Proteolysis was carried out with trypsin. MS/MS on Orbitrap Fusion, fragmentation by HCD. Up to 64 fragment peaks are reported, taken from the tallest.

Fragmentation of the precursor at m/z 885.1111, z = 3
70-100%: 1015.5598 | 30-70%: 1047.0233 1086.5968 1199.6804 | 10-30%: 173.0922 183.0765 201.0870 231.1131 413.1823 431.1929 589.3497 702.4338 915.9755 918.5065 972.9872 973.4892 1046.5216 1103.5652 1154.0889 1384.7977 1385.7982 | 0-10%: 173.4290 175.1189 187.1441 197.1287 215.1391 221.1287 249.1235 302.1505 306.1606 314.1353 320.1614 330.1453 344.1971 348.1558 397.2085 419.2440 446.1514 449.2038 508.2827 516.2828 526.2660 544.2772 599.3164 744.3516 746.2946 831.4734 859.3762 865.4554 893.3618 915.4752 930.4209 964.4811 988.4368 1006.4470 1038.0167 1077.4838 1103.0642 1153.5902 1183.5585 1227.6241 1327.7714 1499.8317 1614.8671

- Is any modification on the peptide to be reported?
  No, nothing to report.

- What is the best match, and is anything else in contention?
  EAFTLFDTDNDGKIAPSELGILMR, secure, 99%

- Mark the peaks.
  1015.5598	y9
1086.5968	y10
1047.0233	y19^2+ 13C
1199.6804	y11
201.0870	b2
431.1929	b4-18
1046.5216	y19^2+
1103.5652	y20^2+ 13C
173.0922	a2
702.4338	y6
973.4892	y18^2+ 13C
589.3497	y5
231.1131	int(FT-18)
183.0765	b2-18
972.9872	y18^2+
1385.7982	y13 13C
918.5065	y8
915.9755	y17^2+ 13C
1384.7977	y13
544.2772	b5-18
249.1235	int(FT)
348.1558	b3
419.2440	y3
915.4752	y17^2+
221.1287	int(FT-28)
187.1441	int(TL-28)
330.1453	b3-18
175.1189	y1
1103.0642	y20^2+
831.4734	y7
1038.0167	y19-17^2+
215.1391	int(TL)
449.2038	b4
964.4811	y18-17^2+
446.1514	int(DTDN)
1327.7714	y12
197.1287	int(TL-18)
1153.5902	y21^2+
508.2827	y9^2+
1499.8317	y14
306.1606	y2
314.1353	int(PSE)
320.1614	a3